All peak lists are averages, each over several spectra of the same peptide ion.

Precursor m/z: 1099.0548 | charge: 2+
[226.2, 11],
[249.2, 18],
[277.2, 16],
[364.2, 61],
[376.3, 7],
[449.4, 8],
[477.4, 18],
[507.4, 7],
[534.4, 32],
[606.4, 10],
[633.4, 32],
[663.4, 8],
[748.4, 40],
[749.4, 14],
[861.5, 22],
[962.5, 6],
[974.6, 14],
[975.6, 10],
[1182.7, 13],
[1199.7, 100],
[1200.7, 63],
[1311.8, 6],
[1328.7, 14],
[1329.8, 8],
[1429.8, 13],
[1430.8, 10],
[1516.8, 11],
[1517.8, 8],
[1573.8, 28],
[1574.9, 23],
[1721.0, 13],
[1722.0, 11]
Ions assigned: y5 534.4 | y6 +V 633.4 | y7 +D 748.4 | y8 +L 861.5 | y9 +L 974.6 | y11 +PQ 1199.7 | y12 +E 1328.7 | y13 +T 1429.8 | y14 +S 1516.8 | y15 +G 1573.8 | y16 +F 1721.0 | b3 +TVY 364.2 | b4 +L 477.4 | y11-NH3 1182.7 | y12-NH3 1311.8 | b5-H2O 606.4 | b6-H2O 663.4 | a4 449.4 | y7 13C 749.4 | y9 13C 975.6 | y11 13C 1200.7 | y12 13C 1329.8 | y13 13C 1430.8 | y14 13C 1517.8 | y15 13C 1574.9 | y16 13C 1722.0
First choice: TVYLFGSTEPQLLDVNGESK
Confidence: 0.99
Mods: none; Calculated mass: 2196.0950 Da; Explained intensity: 90%; Bond coverage: 12 of 19; Stretches of unproven order: T1-Y3, P10-Q11, N16-K20

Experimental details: The specimen is from Zea mays. Fragment ions were generated by HCD. Fragments were measured at unit resolution, so match them within 0.5 m/z.